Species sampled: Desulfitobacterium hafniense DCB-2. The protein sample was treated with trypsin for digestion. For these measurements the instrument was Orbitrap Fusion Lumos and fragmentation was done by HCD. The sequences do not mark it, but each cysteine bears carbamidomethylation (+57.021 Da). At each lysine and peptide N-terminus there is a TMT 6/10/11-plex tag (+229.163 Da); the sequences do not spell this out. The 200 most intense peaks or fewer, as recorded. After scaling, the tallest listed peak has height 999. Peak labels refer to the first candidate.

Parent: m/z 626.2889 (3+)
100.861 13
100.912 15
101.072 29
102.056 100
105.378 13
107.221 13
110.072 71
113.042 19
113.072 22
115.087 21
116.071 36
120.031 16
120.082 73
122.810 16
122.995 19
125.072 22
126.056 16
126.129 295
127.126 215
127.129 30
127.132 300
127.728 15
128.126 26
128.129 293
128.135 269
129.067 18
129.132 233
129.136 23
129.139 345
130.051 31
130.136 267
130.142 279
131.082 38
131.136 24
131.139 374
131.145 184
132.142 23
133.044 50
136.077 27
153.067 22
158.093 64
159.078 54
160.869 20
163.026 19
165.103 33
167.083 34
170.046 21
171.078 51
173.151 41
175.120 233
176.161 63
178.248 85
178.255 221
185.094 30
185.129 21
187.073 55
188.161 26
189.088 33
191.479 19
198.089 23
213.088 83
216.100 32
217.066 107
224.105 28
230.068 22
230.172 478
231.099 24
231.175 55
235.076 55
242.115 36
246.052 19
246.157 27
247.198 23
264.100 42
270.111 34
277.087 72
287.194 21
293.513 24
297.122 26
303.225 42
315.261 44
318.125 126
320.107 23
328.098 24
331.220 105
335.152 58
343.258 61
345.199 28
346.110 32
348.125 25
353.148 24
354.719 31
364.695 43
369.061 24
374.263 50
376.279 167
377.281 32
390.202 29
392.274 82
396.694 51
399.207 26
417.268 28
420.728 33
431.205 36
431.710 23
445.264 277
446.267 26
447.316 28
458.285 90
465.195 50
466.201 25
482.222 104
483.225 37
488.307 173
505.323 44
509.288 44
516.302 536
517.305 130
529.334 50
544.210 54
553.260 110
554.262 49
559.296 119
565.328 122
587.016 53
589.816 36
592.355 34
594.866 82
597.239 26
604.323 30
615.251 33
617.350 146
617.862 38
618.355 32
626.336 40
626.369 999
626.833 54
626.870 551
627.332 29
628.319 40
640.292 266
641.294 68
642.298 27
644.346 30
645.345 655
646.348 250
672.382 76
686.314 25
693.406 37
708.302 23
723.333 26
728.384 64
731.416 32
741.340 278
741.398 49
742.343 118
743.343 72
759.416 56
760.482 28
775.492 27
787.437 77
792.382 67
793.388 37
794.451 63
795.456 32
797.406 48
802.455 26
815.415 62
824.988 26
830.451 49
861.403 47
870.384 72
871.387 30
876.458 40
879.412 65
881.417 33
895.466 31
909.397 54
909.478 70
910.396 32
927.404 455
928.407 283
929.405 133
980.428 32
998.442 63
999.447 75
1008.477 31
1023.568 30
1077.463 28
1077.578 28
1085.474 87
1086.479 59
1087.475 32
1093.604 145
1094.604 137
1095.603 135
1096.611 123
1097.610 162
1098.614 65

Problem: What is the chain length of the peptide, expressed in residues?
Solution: 15 residues.

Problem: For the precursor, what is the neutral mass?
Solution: 1875.845 Da, where the mass equals 3 times (m/z − 1.00728).

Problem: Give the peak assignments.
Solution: y1 at 175.12; y2 at 335.15; y3 at 482.22; y4 at 553.26; y5 at 640.29; y6 at 741.34; y7 at 870.38; y8 at 927.40; y9 at 998.44; y10 at 1085.47; b1 at 331.22; b2 at 445.26; b3 at 516.30; b4 at 645.35; b5 at 792.38; b6 at 879.41; y1-17 at 158.09; y2-17 at 318.13; y3-17 at 465.20; y6-18 at 723.33; y8-18 at 909.40; y9-18 at 980.43; b4-17 at 628.32; b5-64 at 728.38; b6-64 at 815.42; b6-18 at 861.40; a1 at 303.23; a2 at 417.27; a3 at 488.31; a4 at 617.35; int AG-28 at 101.07; int AG at 129.07; int SA-28 at 131.08; int SA at 159.08; int TS-18 at 171.08; int GE at 187.07; int TS at 189.09; int SAG-18 at 198.09; int ET-18 at 213.09; int SAG at 216.10; int M(ox)S-18 at 217.07; int ET at 231.10; int M(ox)S at 235.08; int EM(ox) at 277.09; int AEM(ox) at 348.13; imm E at 102.06; imm F at 120.08; imm C(cam) at 133.04; intact tag at 230.17; tag reporter at 126.13; tag reporter at 127.13; tag reporter at 127.13; tag reporter at 127.13; tag reporter at 128.13; tag reporter at 128.13; tag reporter at 128.14; tag reporter at 129.13; tag reporter at 129.14; tag reporter at 129.14; tag reporter at 130.14; tag reporter at 130.14; tag reporter at 131.14; tag reporter at 131.14; tag reporter at 131.15; tag reporter 13C at 132.14; intact tag 13C at 231.18; b2 13C at 446.27; y3-17 13C at 466.20; y3 13C at 483.23; b3 13C at 517.31; y4 13C at 554.26; a4 13C at 618.36; y5 13C at 641.29; y5 13C2 at 642.30; b4 13C at 646.35; y6 13C at 742.34; y6 13C2 at 743.34; b5 13C at 793.39; y7 13C at 871.39; y8-18 13C at 910.40; y8 13C at 928.41; y8 13C2 at 929.41; y9 13C at 999.45; y10 13C at 1086.48; y10 13C2 at 1087.48

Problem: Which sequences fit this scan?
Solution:
  TNAEM(ox)SAGETSAFCR	very high, 99%

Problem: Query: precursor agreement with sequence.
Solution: With a calculated m/z of 626.2837, the error comes to +8.2 ppm.

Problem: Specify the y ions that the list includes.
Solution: y1, y2, y3, y4, y5, y6, y7, y8, y9 and y10.

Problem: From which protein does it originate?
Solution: Mg chelatase, subunit ChlI (Dhaf_3733, B8FRI9), residues 431 to 445.

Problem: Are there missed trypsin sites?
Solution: No missed sites.